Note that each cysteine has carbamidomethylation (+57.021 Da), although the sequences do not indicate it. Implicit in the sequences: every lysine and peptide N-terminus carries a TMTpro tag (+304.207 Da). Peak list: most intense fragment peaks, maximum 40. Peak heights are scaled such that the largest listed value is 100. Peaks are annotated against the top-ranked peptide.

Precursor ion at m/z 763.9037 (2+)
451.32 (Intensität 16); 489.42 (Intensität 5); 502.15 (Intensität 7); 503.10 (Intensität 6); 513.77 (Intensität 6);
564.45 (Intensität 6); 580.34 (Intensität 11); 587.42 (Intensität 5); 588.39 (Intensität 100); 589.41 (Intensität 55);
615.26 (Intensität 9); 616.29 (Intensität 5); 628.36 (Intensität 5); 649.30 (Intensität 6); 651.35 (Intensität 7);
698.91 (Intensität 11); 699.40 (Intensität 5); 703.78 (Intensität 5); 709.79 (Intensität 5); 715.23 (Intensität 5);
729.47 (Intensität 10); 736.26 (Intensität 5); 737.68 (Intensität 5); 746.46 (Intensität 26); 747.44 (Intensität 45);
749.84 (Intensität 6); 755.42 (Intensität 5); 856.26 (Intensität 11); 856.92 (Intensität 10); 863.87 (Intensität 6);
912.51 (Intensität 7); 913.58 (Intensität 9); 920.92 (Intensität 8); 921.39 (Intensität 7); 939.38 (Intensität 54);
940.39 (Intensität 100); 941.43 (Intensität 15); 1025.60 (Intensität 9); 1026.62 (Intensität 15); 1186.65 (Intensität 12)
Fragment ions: 489.42 = b(2), 502.15 = y(3), 588.39 = b(3), 615.26 = y(4), 616.29 = y(4) iso1, 912.51 = b(7), 921.39 = y(8)-H2O, 939.38 = y(8), 1025.60 = b(8)
Top candidate: ALVPGGILCCY [toss-up, 50%]; something unlisted [toss-up, 50%]

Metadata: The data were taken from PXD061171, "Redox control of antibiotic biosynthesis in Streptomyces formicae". Species sampled: Streptomyces formicae. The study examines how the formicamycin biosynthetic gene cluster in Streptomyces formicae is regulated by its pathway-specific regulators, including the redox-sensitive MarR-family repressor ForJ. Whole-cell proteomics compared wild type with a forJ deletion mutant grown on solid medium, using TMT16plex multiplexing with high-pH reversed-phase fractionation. Experimental condition: material: whole-cell biomass; medium: SFM agar; time: 5 days growth. The digest was prepared with trypsin. Recorded with CID fragmentation (instrument: Orbitrap Eclipse). Fragment tolerance: 0.5 m/z.